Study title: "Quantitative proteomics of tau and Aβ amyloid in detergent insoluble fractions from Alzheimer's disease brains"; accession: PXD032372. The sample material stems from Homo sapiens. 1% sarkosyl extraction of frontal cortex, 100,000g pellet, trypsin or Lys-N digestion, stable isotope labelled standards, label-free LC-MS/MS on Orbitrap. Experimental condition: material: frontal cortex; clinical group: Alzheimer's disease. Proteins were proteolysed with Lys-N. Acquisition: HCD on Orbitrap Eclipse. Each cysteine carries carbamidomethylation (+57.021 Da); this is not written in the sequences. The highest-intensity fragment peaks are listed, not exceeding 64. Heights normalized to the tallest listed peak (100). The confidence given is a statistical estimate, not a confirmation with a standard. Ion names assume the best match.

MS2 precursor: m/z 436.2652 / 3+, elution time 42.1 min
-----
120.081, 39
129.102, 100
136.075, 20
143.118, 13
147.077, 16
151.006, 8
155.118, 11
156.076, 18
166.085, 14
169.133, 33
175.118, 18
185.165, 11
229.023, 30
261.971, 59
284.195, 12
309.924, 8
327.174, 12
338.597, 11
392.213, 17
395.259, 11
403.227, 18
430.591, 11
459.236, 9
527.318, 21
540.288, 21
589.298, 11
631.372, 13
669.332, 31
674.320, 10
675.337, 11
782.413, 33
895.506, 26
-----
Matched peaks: {"175.118": "y1", "403.227": "y3", "540.288": "y4", "669.332": "y5", "782.413": "y6", "895.506": "y7", "395.259": "b4-NH3", "430.591": "parent-NH3(3+)", "284.195": "int(AVL)"}
Call: KAVLLLEHVER
ID confidence: 0.99
Alternatives: none
Modified residues: none
Formula: C59H103N17O16
Protein match: Long-chain-fatty-acid--CoA ligase 6 (ACSL6, Q9UKU0)
Organism: Homo sapiens
Precursor neutral mass: 1305.774 Da
Stretches of unproven order: K1-L4, V9-E10